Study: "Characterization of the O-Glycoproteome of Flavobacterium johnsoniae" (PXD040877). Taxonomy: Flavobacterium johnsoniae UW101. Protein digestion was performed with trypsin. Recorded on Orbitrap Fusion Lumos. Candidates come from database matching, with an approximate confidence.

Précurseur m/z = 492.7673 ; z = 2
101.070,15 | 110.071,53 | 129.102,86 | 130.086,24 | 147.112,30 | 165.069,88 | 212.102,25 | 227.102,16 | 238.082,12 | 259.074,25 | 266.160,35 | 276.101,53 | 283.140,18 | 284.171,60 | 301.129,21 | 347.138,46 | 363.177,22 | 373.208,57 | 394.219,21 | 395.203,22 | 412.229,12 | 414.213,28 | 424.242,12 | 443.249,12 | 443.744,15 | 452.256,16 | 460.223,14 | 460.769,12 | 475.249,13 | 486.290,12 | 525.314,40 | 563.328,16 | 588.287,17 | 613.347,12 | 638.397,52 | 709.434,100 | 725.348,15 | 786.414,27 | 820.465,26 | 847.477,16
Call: M(ox)QALLQHK
ID confidence: 99%
Other possibilities: none
PTMs: oxidation on M1
Monoisotopic mass: 983.5222 Da
Mass error: -2.2 ppm
Explained intensity: 64%
Bonds covered: 6 of 7
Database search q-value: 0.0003
Source protein: Uncharacterized protein (Fjoh_4367, A5FBP1)
Observed mass: 983.520 Da
Matched peaks: 101.07 = imm. Q, 110.07 = imm. H, 129.10 = y1-H2O+, 130.09 = y1-NH3+, 147.11 = y1+, 212.10 = b2-CH4SO+, 259.07 = b2-NH3+, 266.16 = y2-H2O+, 276.10 = b2+, 283.14 = b3-CH4SO+, 284.17 = y2+, 347.14 = b3+, 394.22 = y3-H2O+, 395.20 = y3-NH3+, 412.23 = y3+, 460.22 = b4+, 460.77 = p-CH4SO++, 525.31 = y4+, 638.40 = y5+, 709.43 = y6+, 820.47 = y7-NH3+
Further peaks fit a co-eluting peptide: AKYHIPEK, 2+, precursor 493.28. Ions: 373.21 = y3+, 486.29 = y4+, 613.35 = b5+, 786.41 = y6+